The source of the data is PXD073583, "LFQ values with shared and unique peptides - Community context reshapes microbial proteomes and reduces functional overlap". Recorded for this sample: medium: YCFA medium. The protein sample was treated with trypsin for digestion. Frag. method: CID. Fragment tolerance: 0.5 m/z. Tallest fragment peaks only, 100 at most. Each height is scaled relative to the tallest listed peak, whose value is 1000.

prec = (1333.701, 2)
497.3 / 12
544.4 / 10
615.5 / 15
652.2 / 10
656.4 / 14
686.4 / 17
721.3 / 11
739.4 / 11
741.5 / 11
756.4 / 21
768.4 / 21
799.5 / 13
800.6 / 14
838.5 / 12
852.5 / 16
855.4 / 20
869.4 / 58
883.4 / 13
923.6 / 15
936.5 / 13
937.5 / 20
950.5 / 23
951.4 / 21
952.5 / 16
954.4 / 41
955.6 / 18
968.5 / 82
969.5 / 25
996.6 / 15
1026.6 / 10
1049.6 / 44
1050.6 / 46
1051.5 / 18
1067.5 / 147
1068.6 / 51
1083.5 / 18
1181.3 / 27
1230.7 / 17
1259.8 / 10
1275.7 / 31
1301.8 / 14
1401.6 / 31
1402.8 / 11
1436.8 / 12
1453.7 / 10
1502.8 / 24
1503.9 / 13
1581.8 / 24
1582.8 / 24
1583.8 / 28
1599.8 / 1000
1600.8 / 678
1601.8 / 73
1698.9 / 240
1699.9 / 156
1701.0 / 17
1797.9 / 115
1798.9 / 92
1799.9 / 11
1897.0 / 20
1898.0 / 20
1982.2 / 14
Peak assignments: b9 869.4, b10-H2O 950.5, b10 968.5, b10 iso1 969.5, y9 1026.6, b11-H2O 1049.6, b11-NH3 1050.6, b11-NH3 iso1 1051.5, b11 1067.5, b11 iso1 1068.6, y13 1401.6, y13 iso1 1402.8, b15 1436.8, y14 1502.8, y14 iso1 1503.9, y15-H2O 1581.8, b16 1583.8, y15 1599.8, y15 iso1 1600.8, y16 1698.9, y16 iso1 1699.9, y17 1797.9, y17 iso1 1798.9, y18 1897.0, y18 iso1 1898.0
Possible identities:
#1 IADGDAINVVVPTGNFGNILAAYYAK, probability 99%
Calculated monoisotopic mass: 2665.3752 Da
Backbone bonds with an ion: 9 of 25
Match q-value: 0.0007
Protein: Threonine synthase (SAMN02745229_03734, A0A1M6EI46)
Residues: 255-280
Organism: Butyrivibrio fibrisolvens
Observed mass: 2665.387 Da
Residues whose order the peaks leave open: I1-N8, G14-N15, N18-K26